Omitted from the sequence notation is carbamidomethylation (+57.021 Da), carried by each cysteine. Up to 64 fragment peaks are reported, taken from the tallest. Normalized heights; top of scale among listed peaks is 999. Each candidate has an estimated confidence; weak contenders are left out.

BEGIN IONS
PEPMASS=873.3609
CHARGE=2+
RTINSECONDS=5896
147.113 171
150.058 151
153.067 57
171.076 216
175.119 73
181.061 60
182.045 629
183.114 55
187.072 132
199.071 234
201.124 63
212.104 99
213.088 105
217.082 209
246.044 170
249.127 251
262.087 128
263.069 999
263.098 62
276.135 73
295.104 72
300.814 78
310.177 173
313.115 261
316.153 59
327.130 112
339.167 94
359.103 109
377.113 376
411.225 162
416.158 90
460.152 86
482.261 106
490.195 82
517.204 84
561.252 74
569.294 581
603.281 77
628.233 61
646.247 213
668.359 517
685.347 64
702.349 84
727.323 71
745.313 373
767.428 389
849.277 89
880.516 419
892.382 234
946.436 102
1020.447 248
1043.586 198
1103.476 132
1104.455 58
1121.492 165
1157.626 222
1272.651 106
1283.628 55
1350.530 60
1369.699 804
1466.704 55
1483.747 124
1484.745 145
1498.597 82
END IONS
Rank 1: DYHTEVFQTCSEVM
Assignment confidence: confident
Modifications: only the fixed ones
Molecular formula: C74H108N18O27S2
Precursor mass error: -0.0 ppm
Share of listed intensity explained: 19%
Cleavages seen: 9 of 13
Protein match: Enoyl-CoA hydratase domain-containing protein 3, mitochondrial (Echdc3, Q3MIE0)
Protein positions: 119-132
Organism: Rattus norvegicus
Peak identities: 150.058 = y1, 249.127 = y2, 416.158 = b3, 517.204 = b4, 561.252 = b9(2+), 628.233 = b5-H2O, 646.247 = b5, 745.313 = b6, 892.382 = b7, 1020.447 = b8, 1103.476 = b9-H2O, 1104.455 = b9-NH3, 1121.492 = b9, 1350.530 = b11-H2O

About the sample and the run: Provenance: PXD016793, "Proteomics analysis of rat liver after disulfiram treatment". The specimen is from Rattus norvegicus. Recorded for this sample: strain: Sprague-Dawley; material: liver; treatment: disulfiram; dose: 100 mg/kg body weight; medium: standard diet; time: 12 weeks. Protease used: trypsin. Tandem mass spectra were obtained on Q Exactive by means of HCD fragmentation.